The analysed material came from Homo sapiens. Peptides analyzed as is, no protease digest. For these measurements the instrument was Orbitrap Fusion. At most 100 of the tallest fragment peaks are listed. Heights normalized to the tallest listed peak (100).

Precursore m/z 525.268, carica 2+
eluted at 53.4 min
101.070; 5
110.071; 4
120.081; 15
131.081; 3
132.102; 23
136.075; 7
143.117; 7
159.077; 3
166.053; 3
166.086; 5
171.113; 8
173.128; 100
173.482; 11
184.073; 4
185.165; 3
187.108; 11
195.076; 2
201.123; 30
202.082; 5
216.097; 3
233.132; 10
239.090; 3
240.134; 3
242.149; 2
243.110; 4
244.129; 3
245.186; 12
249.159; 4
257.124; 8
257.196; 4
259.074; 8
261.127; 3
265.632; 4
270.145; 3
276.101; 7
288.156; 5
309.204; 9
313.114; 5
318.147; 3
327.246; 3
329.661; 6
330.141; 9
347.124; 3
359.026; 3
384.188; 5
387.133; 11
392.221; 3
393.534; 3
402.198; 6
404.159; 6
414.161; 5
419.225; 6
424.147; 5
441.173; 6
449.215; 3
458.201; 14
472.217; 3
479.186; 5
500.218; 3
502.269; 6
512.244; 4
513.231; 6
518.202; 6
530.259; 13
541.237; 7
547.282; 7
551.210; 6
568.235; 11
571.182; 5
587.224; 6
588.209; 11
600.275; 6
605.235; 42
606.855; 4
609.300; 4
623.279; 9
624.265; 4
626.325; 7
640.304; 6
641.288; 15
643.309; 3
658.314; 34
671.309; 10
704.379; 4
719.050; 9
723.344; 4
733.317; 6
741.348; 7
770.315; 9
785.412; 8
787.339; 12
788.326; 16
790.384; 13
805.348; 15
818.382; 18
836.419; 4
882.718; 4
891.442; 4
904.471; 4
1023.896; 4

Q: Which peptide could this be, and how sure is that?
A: SLSNQQM(ox)IL
Probability correct: 99%
Could also be: none found

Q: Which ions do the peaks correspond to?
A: Q immonium (101.070); y1 (132.102); a2 (173.128); b2 (201.123); y2 (245.186); b3-H2O (270.145); b3 (288.156); SNQ internal (330.141); b4-H2O (384.188); y3 (392.221); b4 (402.198); QQM(ox) internal (404.159); SNQQ internal (458.201); y4-H2O (502.269); b5-H2O (512.244); b5-NH3 (513.231); NQQM(ox) internal (518.202); b5 (530.259); b6-H2O (640.304); b6-NH3 (641.288); b6 (658.314); b7-CH4SO (741.348); y7-CH4SO (785.412); b7-H2O (787.339); b7-NH3 (788.326); b7 (805.348)
Likely also present: RADEQAFLV, charge 2, m/z 524.77; its peaks: b4 (472.217); b5 (600.275); b6 (671.309); b7 (818.382)